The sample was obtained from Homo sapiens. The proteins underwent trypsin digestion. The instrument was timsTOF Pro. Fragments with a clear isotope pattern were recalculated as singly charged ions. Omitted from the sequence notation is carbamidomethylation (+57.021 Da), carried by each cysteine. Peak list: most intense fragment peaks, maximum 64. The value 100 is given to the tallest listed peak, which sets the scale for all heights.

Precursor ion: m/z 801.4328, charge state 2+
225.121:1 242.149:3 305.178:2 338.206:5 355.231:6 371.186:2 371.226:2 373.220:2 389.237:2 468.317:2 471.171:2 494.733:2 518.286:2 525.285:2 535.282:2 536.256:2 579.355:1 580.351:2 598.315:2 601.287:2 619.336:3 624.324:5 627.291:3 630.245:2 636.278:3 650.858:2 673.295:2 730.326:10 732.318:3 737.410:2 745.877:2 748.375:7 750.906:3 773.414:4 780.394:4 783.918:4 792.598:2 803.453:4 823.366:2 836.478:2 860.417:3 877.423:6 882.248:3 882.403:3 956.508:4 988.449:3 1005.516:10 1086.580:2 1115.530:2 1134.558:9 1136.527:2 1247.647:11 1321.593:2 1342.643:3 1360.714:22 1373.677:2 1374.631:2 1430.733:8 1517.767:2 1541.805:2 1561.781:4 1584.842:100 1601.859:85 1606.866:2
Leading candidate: QIILEKEETEELK
Posterior probability: 0.99
Elemental formula: C70H120N16O26; Calculated mass: 1600.8560 Da; Share of listed intensity explained: 26%; Bond coverage: 10 of 12; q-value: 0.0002; From protein: X-ray repair cross-complementing protein 6 (XRCC6, P12956); Position in protein: 326-338; Species: Homo sapiens; Neutral mass: 1600.851 Da; Residues the ladder does not order: E11-K13
Peak annotations:
225.121,b2-NH3
242.149,b2
338.206,b3-NH3
355.231,b3
371.226,y3-H2O
389.237,y3
468.317,b4
518.286,y4
579.355,b5-H2O
598.315,b10-H2O²⁺
619.336,y5
624.324,y10²⁺
737.410,y12²⁺
748.375,y6
836.478,b7-H2O
877.423,y7
1005.516,y8
1134.558,y9
1247.647,y10
1360.714,y11